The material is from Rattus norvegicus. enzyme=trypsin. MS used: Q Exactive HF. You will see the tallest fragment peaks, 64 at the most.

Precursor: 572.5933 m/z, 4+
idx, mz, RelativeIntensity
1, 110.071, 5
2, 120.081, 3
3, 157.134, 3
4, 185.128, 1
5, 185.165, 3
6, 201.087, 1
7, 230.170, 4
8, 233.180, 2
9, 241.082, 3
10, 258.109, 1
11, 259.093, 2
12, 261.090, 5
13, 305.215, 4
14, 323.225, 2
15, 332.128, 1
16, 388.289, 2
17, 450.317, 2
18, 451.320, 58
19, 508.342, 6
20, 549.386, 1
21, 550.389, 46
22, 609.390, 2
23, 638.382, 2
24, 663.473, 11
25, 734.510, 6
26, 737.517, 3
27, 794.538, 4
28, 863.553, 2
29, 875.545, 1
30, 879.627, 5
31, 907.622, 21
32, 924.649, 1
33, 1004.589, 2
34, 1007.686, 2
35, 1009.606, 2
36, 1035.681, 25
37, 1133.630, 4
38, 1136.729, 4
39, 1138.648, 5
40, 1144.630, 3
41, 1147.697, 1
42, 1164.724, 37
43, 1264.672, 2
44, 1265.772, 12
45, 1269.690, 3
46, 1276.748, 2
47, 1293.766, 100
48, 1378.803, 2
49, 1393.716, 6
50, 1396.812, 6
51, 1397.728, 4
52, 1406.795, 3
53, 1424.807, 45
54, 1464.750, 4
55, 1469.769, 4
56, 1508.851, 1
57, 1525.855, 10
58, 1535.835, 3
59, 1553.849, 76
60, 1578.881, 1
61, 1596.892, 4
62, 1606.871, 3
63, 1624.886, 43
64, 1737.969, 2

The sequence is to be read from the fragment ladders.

The precursor m/z of 572.5933 at charge 4+ translates to a neutral mass of 2286.344 Da.

We read the y series from the C-terminus, starting from water plus a proton (19.018):
y1 451.320: +432.302 = K(+304.21)
y2 550.389: +99.069 = V
y3 663.473: +113.084 = L/I
y4 734.510: +71.037 = A
y5 863.553: +129.043 = E
What remains between the final y ion and the whole peptide (MH+)? 1423.80 = an open gap

b ions in order from the N-terminus, measured from a proton (1.007):
b1 737.517: +736.510 = K(+304.21) with the terminal +304.21
b2 794.538: +57.021 = G
b3 907.622: +113.084 = L/I
b4 1035.681: +128.059 = Q
b5 1164.724: +129.043 = E
b6 1293.766: +129.042 = E
b7 1424.807: +131.041 = M
b8 1553.849: +129.042 = E
b9 1624.886: +71.037 = A
b10 1737.969: +113.083 = L/I
Gap from the last b ion to MH+ - H2O: 531.37 = a mass that would fit K(+304.21) + V

The peptide comes out as [TMTpro]-K[TMTpro]GIQEEMEALVK[TMTpro], calculated mass 2286.344 Da. The ladders do not distinguish L from I.

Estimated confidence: 0.99
Identified fragments: 157.134 int AL-28, 185.128 int AL, 201.087 int EA, 241.082 int EE-18, 258.109 int QE, 259.093 int EE, 261.090 int EM, 305.215 intact tag, 332.128 int MEA, 451.320 y1, 550.389 y2, 638.382 b6-18(2+), 663.473 y3, 734.510 y4, 737.517 b1, 794.538 b2, 863.553 y5, 879.627 a3, 907.622 b3, 1007.686 a4, 1035.681 b4, 1136.729 a5, 1147.697 b5-17, 1164.724 b5, 1265.772 a6, 1276.748 b6-17, 1293.766 b6, 1396.812 a7, 1406.795 b7-18, 1424.807 b7, 1525.855 a8, 1535.835 b8-18, 1553.849 b8, 1596.892 a9, 1606.871 b9-18, 1624.886 b9, 1737.969 b10